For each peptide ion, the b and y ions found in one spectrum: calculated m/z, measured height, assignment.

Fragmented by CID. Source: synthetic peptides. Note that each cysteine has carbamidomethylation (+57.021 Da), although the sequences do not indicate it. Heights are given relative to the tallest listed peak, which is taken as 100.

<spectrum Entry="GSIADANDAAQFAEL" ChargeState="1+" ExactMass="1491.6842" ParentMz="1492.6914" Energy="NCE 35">
<mz_array>479.250 515.246 607.309 629.289 678.346 744.316 749.383 815.353 864.410 886.390 978.453 1014.449 1049.490 1161.517 1164.517 1232.554 1235.554 1348.638 1361.597</mz_array>
<intensity_array>2 3 6 5 3 8 5 14 4 22 15 37 12 67 6 51 11 6 100</intensity_array>
<ann>"y4" "b6" "y5" "b7" "y6" "b8" "y7" "b9" "y8" "b10" "y9" "b11" "y10" "b12" "y11" "b13" "y12" "y13" "b14"</ann>
</spectrum>

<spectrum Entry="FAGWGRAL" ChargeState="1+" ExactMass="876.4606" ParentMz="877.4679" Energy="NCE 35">
<mz_array>276.134 359.240 416.262 462.214 519.235 602.341 659.362 675.336 730.399 746.373</mz_array>
<intensity_array>2 2 7 6 8 6 15 100 10 32</intensity_array>
<ann>"b3" "y3" "y4" "b4" "b5" "y5" "y6" "b6" "y7" "b7"</ann>
</spectrum>

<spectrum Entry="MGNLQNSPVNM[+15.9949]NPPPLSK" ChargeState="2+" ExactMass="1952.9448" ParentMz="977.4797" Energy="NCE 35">
<mz_array>303.112 416.196 444.282 507.258 541.334 544.255 638.387 648.834 658.298 745.330 752.430 769.885 826.427 842.383 883.449 899.466 911.959 941.451 1013.508 1055.494 1112.577 1202.529 1209.630 1296.662 1316.572 1410.705 1413.625 1510.678 1538.763 1720.815 1807.847</mz_array>
<intensity_array>4 8 9 2 24 7 100 3 8 11 16 15 9 2 9 18 14 54 35 10 4 5 68 37 55 39 15 6 5 8 2</intensity_array>
<ann>"b3" "b4" "y4" "y9(2+)" "y5" "b5" "y6" "y12(2+)" "b6" "b7" "y7" "y14(2+)" "y15(2+)" "b8" "y16(2+)" "y8" "y17(2+)" "b9" "y9" "b10" "y10" "b11" "y11" "y12" "b12" "y13" "b13" "b14" "y14" "b16" "b17"</ann>
</spectrum>

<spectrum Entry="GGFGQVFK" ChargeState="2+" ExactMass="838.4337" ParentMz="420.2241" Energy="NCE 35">
<mz_array>147.113 262.119 294.181 319.140 363.203 391.713 393.250 447.199 521.308 546.267 578.330 693.336 725.398</mz_array>
<intensity_array>11 11 30 4 100 8 13 5 7 17 50 22 10</intensity_array>
<ann>"y1" "b3" "y2" "b4" "y6(2+)" "y7(2+)" "y3" "b5" "y4" "b6" "y5" "b7" "y6"</ann>
</spectrum>

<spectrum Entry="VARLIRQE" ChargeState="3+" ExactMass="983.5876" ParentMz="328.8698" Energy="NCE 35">
<mz_array>148.060 277.195 355.245 407.748 419.275 432.220 443.267</mz_array>
<intensity_array>1 1 2 11 10 6 100</intensity_array>
<ann>"y1" "b5(2+)" "b6(2+)" "y6(2+)" "b7(2+)" "y3" "y7(2+)"</ann>
</spectrum>

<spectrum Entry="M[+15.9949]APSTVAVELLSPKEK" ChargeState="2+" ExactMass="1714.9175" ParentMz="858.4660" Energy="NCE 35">
<mz_array>404.250 472.277 501.303 588.335 603.281 657.387 674.318 700.903 701.419 720.892 749.430 773.386 784.948 814.503 902.429 943.546 1015.513 1042.614 1113.651 1128.597 1212.720 1215.629 1313.767 1400.800 1497.852 1569.819</mz_array>
<intensity_array>2 2 19 24 7 1 1 2 10 1 100 7 4 14 3 17 6 11 28 8 8 7 2 2 14 2</intensity_array>
<ann>"y3" "y8(2+)" "y4" "y5" "b6" "y12(2+)" "b7" "y13(2+)" "y6" "b14(2+)" "y14(2+)" "b8" "y15(2+)" "y7" "b9" "y8" "b10" "y9" "y10" "b11" "y11" "b12" "y12" "y13" "y14" "b15"</ann>
</spectrum>

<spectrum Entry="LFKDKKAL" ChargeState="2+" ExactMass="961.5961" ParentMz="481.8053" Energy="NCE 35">
<mz_array>203.139 261.160 287.682 331.234 351.729 380.739 389.255 416.258 425.263 459.329 504.282 574.356 632.377 702.451 760.472 831.509 849.519</mz_array>
<intensity_array>8 10 2 12 44 21 6 85 100 58 19 29 8 56 12 6 8</intensity_array>
<ann>"y2" "b2" "y5(2+)" "y3" "y6(2+)" "b6(2+)" "b3" "b7(2+)" "y7(2+)" "y4" "b4" "y5" "b5" "y6" "b6" "b7" "y7"</ann>
</spectrum>

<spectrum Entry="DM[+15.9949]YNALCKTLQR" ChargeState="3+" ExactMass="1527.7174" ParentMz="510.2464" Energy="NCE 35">
<mz_array>263.070 303.178 323.206 403.221 416.262 426.133 459.763 495.282 517.309 552.303 557.239 633.835</mz_array>
<intensity_array>6 2 2 3 2 1 3 8 3 12 1 100</intensity_array>
<ann>"b2" "y2" "y5(2+)" "y6(2+)" "y3" "b3" "y7(2+)" "y8(2+)" "y4" "y9(2+)" "b9(2+)" "y10(2+)"</ann>
</spectrum>

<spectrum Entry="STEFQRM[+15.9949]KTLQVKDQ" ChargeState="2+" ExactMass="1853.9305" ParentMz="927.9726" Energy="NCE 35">
<mz_array>390.198 489.267 617.325 683.843 695.877 730.409 733.377 749.358 769.411 797.424 831.457 833.933 854.938 896.393 1024.488 1238.620 1366.678 1465.747</mz_array>
<intensity_array>3 2 2 2 2 2 4 2 3 15 2 1 41 100 3 4 3 4</intensity_array>
<ann>"y3" "y4" "y5" "b11(2+)" "y11(2+)" "y6" "b12(2+)" "b6" "y12(2+)" "b13(2+)" "y7" "y13(2+)" "b14(2+)" "b7" "b8" "b10" "b11" "b12"</ann>
</spectrum>

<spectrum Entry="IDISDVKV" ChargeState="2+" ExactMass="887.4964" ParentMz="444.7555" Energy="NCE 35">
<mz_array>229.118 230.642 246.181 330.700 342.202 345.250 386.216 388.213 429.234 460.277 544.261 547.309 643.330 660.393 771.425 775.420</mz_array>
<intensity_array>50 2 12 10 12 32 29 2 5 10 17 55 14 100 15 22</intensity_array>
<ann>"b2" "y4(2+)" "y2" "y6(2+)" "b3" "y3" "b7(2+)" "y7(2+)" "b4" "y4" "b5" "y5" "b6" "y6" "b7" "y7"</ann>
</spectrum>

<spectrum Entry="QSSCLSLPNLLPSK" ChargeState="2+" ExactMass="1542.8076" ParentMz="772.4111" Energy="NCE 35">
<mz_array>234.145 331.198 444.282 557.366 576.245 663.277 671.409 708.382 881.545 968.578 1081.662 1100.541 1213.625 1241.692 1328.724 1397.709</mz_array>
<intensity_array>5 100 24 5 5 2 5 2 44 51 12 12 56 5 10 2</intensity_array>
<ann>"y2" "y3" "y4" "y5" "b5" "b6" "y6" "y13(2+)" "y8" "y9" "y10" "b10" "b11" "y11" "y12" "b13"</ann>
</spectrum>

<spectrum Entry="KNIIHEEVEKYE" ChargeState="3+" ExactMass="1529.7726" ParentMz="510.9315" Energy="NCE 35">
<mz_array>148.060 243.145 303.690 311.124 334.169 356.229 368.211 398.690 432.732 439.219 463.211 469.313 482.267 531.741 546.788 568.261 588.283 606.372 610.835 644.825 667.330 692.367 701.846 796.372 925.415 1062.474 1092.568</mz_array>
<intensity_array>7 3 7 14 4 3 13 6 14 11 4 9 10 7 7 14 10 16 4 23 14 84 100 11 9 3 4</intensity_array>
<ann>"y1" "b2" "b5(2+)" "y2" "y5(2+)" "b3" "b6(2+)" "y6(2+)" "b7(2+)" "y3" "y7(2+)" "b4" "b8(2+)" "y8(2+)" "b9(2+)" "y4" "y9(2+)" "b5" "b10(2+)" "y10(2+)" "y5" "b11(2+)" "y11(2+)" "y6" "y7" "y8" "b9"</ann>
</spectrum>

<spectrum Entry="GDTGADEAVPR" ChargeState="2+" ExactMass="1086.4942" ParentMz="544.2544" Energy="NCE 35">
<mz_array>175.119 272.172 274.103 331.125 371.240 402.162 442.277 458.230 517.189 571.320 646.231 686.347 717.269 757.384 814.405 816.337 913.390 915.453</mz_array>
<intensity_array>6 100 4 2 29 12 16 31 6 11 8 29 20 8 12 82 2 1</intensity_array>
<ann>"y1" "y2" "b3" "b4" "y3" "b5" "y4" "y9(2+)" "b6" "y5" "b7" "y6" "b8" "y7" "y8" "b9" "b10" "y9"</ann>
</spectrum>

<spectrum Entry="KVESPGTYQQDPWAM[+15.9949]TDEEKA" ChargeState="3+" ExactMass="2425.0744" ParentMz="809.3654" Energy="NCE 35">
<mz_array>347.193 357.213 420.176 431.719 444.245 476.235 495.748 541.298 548.734 559.777 591.262 597.261 617.291 654.774 665.817 692.310 699.367 718.804 758.857 782.833 794.376 839.345 862.430 864.365 867.893 910.382 914.888 918.417 943.399 975.931 990.489 991.925 1035.442 1040.452 1096.462 1099.963 1104.973 1118.548 1149.497 1193.514 1233.575 1308.541 1436.600 1516.707 1587.744</mz_array>
<intensity_array>5 9 2 2 20 6 5 2 4 16 14 100 36 26 6 24 17 10 22 17 27 22 24 16 22 32 2 7 2 9 15 32 22 14 18 5 58 11 3 52 41 14 4 2 1</intensity_array>
<ann>"y3" "b3" "y7(2+)" "b8(2+)" "b4" "y4" "b9(2+)" "b5" "y9(2+)" "b10(2+)" "y5" "y10(2+)" "b11(2+)" "y11(2+)" "b12(2+)" "y6" "b7" "y12(2+)" "b13(2+)" "y13(2+)" "b14(2+)" "y7" "b8" "y14(2+)" "b15(2+)" "y8" "y15(2+)" "b16(2+)" "y16(2+)" "b17(2+)" "b9" "y17(2+)" "y18(2+)" "b18(2+)" "y9" "y19(2+)" "b19(2+)" "b10" "y20(2+)" "y10" "b11" "y11" "y12" "b13" "b14"</ann>
</spectrum>